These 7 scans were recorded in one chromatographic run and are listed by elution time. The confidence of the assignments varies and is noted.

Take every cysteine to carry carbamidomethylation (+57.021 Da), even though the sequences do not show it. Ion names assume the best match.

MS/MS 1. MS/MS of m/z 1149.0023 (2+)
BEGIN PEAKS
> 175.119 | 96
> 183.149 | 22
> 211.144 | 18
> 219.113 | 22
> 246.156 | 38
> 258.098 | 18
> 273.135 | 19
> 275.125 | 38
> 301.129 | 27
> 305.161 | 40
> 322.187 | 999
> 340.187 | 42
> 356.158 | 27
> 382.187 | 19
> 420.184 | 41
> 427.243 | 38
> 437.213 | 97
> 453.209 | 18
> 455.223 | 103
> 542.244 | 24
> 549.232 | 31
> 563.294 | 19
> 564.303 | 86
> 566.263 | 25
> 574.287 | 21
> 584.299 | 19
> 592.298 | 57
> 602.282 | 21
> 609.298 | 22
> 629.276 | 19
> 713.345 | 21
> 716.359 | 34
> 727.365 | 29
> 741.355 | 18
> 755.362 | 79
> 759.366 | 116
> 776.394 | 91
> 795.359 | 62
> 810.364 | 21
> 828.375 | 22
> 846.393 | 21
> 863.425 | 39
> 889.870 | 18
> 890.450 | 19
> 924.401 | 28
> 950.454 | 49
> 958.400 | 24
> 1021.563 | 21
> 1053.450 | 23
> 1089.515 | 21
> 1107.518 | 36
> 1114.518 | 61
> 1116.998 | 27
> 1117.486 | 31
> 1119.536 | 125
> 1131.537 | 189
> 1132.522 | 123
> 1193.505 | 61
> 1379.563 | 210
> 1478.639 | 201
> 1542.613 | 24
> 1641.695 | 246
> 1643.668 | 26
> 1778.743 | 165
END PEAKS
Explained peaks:
  175.12 y1
  246.16 y2
  609.30 y5
  795.36 y7
  924.40 y8
  1053.45 y9
  1542.61 y14
  219.11 b2
  592.30 b5
  755.36 b6
  1193.51 y11-CH4SO
  1379.56 y13-CH4SO
  1478.64 y14-CH4SO
  1641.70 y15-CH4SO
  574.29 b5-H2O
  564.30 a5
  727.37 a6
  1117.00 p-CH4SO++
Call: AFVHHYVGEGM(ox)EEGEFSEAR [high, 90%]

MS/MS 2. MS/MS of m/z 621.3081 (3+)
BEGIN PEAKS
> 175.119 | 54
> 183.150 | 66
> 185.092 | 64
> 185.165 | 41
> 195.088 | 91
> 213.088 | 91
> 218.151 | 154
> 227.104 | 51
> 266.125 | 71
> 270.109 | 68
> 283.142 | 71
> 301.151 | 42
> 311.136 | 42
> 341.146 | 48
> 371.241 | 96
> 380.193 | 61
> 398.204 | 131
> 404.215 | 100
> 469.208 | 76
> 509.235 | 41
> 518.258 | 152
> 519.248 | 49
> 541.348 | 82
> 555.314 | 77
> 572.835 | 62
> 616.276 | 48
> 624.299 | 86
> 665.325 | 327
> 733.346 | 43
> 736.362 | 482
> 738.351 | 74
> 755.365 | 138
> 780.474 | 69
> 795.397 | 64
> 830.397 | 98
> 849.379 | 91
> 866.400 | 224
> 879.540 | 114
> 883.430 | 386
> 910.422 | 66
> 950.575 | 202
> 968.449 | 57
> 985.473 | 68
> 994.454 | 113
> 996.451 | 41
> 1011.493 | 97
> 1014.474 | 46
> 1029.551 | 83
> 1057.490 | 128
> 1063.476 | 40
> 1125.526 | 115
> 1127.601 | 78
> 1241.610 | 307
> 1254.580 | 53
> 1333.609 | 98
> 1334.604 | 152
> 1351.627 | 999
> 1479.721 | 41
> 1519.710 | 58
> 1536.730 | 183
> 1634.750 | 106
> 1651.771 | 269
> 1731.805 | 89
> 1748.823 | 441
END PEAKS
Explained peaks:
  218.15 y2
  404.22 y4
  518.26 y5
  665.33 y6
  736.36 y7
  883.43 y8
  1011.49 y9
  1125.53 y10
  1254.58 y11
  1351.63 y12
  1479.72 y13
  1536.73 y14
  1651.77 y15
  1748.82 y16
  866.40 y8-NH3
  994.45 y9-NH3
  1333.61 y12-H2O
  1334.60 y12-NH3
  1519.71 y14-NH3
  1634.75 y15-NH3
  1731.81 y16-NH3
  183.15 a2
  185.09 internal PD-CO
  213.09 internal PD
  227.10 internal PE
  270.11 internal PDG
  301.15 internal DGK
  341.15 internal PEN
  398.20 internal PDGK
  616.28 internal PENQF
  624.30 internal PDGKPE
Call: IPDGKPENQFAFNGEAK [very high, 99%]

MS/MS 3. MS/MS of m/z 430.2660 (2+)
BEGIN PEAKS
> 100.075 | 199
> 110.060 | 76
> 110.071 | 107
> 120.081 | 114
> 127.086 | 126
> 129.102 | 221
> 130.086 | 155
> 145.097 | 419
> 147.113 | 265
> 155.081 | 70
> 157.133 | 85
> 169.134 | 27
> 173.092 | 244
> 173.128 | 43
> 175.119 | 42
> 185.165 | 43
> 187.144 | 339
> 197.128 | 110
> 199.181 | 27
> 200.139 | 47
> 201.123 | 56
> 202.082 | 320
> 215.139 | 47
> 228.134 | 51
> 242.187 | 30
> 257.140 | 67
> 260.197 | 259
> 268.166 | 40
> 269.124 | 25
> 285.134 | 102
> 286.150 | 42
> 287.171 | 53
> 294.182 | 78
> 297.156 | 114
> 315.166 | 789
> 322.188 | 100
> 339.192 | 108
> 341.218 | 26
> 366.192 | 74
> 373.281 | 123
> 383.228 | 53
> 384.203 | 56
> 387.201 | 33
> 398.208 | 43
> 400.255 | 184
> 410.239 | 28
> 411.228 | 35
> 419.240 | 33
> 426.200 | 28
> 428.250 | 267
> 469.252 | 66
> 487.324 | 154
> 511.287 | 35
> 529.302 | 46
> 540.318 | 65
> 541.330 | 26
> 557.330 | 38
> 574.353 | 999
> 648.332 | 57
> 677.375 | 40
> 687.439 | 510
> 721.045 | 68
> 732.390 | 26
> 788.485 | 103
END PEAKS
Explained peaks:
  147.11 y1
  260.20 y2
  373.28 y3
  487.32 y4
  574.35 y5
  687.44 y6
  788.49 y7
  173.09 b2
  129.10 y1-H2O
  130.09 y1-NH3
  242.19 y2-H2O
  557.33 y5-NH3
  155.08 b2-H2O
  268.17 b3-H2O
  145.10 a2
  173.13 internal IS-CO
  187.14 internal TI-CO
  197.13 internal TI-H2O
  200.14 internal NL-CO
  201.12 internal IS
  202.08 internal SN
  215.14 internal TI
  228.13 internal NL
  297.16 internal ISN-H2O
  315.17 internal ISN
  341.22 internal NLL
  428.25 internal ISNL
Call: ATISNLLK [very high, 99%]

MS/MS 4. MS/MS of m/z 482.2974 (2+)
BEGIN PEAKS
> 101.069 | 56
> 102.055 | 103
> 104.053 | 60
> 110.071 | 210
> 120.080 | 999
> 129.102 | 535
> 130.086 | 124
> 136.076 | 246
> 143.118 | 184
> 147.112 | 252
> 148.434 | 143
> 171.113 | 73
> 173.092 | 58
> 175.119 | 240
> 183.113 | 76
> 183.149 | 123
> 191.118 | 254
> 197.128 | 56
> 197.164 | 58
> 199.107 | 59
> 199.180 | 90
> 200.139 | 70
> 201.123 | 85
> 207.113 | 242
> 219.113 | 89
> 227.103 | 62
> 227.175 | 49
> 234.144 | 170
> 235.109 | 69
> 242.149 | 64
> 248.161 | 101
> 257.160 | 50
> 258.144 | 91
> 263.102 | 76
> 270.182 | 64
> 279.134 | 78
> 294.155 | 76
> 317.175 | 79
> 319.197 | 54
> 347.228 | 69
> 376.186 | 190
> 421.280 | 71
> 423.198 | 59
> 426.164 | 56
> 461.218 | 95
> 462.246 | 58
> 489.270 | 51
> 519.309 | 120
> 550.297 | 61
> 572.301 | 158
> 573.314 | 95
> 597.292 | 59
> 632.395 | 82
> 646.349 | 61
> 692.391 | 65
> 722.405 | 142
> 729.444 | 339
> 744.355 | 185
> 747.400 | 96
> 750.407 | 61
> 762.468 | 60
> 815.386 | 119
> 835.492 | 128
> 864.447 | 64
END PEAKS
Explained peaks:
  147.11 y1
  234.14 y2
  347.23 y3
  722.41 y6
  835.49 y7
  129.10 y1-H2O
  130.09 y1-NH3
  376.19 internal LFD
  489.27 internal LFDI
  120.08 Imm-F
Call: KLFDIISK [moderate, 75%]; or KLLYVAEK [very low, 20%]
The fragments do not clearly separate these candidates.

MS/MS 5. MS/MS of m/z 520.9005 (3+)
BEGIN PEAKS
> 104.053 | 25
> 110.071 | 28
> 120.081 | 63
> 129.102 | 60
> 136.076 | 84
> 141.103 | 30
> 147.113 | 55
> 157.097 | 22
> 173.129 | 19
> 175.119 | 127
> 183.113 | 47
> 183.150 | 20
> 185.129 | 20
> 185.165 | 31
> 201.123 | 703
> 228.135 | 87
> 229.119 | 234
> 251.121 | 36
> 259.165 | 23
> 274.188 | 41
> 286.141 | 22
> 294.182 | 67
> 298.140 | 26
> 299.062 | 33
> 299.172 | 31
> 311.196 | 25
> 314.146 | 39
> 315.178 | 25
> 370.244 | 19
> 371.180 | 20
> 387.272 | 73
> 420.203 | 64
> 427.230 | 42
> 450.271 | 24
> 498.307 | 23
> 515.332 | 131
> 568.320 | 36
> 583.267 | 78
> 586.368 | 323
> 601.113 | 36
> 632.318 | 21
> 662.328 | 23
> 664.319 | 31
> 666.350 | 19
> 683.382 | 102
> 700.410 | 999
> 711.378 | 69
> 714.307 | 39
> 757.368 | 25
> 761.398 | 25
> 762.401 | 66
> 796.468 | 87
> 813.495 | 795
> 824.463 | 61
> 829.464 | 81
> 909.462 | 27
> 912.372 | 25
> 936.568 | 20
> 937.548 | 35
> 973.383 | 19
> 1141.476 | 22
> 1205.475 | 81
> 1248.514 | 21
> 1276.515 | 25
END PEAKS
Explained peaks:
  175.12 y1
  420.20 y4
  583.27 y5
  714.31 y6
  157.10 b2
  286.14 b3
  912.37 y8-CH4SO
  129.10 a2
  104.05 Imm-M
  136.08 Imm-Y
Call: VGEVTVDM(ox)MYGGMR [high, 85%]

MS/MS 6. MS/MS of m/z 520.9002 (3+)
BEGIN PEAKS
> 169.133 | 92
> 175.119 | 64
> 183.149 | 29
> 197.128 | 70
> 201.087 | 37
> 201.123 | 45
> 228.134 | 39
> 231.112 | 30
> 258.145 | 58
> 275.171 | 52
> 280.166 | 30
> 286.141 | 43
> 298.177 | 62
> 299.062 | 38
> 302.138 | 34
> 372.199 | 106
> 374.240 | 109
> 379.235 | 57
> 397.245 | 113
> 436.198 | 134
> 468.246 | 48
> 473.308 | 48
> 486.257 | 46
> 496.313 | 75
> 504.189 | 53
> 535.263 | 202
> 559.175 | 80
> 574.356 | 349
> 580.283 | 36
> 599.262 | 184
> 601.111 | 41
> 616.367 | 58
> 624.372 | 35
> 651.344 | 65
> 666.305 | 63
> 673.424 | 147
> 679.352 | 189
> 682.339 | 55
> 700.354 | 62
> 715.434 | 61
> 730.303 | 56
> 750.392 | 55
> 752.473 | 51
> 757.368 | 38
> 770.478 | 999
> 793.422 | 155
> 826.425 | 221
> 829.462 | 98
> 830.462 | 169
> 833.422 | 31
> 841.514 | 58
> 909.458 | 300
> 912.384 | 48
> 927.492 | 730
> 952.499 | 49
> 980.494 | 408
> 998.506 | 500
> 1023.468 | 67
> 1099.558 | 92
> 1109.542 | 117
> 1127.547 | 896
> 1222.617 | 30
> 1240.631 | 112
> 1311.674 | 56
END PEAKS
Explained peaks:
  175.12 y1
  436.20 y4
  599.26 y5
  730.30 y6
  286.14 b3
  486.26 b5
  700.35 b7
  372.20 y4-CH4SO
  535.26 y5-CH4SO
  666.31 y6-CH4SO
  468.25 b5-H2O
  682.34 b7-H2O
  258.15 a3
Call: VGEVTVDMMYGGM(ox)R [high, 90%]
Probably co-isolated: KAHDAGVFTAELAPVTVVQK [z=4] - y2 275.17, y3 374.24, y4 473.31, y5 574.36, b6 580.28, y6 673.42, b7 679.35, y7 770.48, b8 826.43, y8 841.51, b10 998.51, b11 1127.55, b12 1240.63, b13 1311.67

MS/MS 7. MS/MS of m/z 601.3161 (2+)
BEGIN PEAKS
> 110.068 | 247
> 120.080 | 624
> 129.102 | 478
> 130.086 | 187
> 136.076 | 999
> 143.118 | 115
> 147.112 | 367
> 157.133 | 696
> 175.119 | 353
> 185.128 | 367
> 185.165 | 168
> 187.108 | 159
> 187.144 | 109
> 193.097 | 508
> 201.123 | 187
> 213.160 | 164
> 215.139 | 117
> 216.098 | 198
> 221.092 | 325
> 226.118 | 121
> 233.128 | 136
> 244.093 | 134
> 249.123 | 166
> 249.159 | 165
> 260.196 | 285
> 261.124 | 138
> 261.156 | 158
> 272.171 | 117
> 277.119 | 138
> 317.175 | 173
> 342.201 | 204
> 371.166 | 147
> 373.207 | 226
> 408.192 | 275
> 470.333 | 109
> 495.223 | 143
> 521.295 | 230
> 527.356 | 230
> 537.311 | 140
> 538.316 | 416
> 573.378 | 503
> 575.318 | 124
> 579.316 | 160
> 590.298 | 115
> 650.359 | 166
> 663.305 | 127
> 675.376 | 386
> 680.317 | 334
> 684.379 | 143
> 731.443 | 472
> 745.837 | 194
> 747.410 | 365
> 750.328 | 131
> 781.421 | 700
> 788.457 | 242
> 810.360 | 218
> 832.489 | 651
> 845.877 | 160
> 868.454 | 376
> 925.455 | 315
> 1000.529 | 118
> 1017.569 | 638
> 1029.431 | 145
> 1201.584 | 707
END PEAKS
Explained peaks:
  147.11 y1
  261.16 y2
  781.42 y6
  868.45 y7
  221.09 b2
  129.10 y1-H2O
  130.09 y1-NH3
  193.10 a2
  408.19 internal PYF
  495.22 internal SPYF
  120.08 Imm-F
  136.08 Imm-Y
Call: GYLSPYFINK [very high, 99%]

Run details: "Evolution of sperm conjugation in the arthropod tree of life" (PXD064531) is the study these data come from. Sample details: organism: Cuerna striata; material: spermatostyles (pooled from several males); extract: SDS-PAGE gel slice, in-gel tryptic digest; fraction: gel slice 3. The proteins were cleaved with trypsin. Spectra from Orbitrap Fusion Lumos.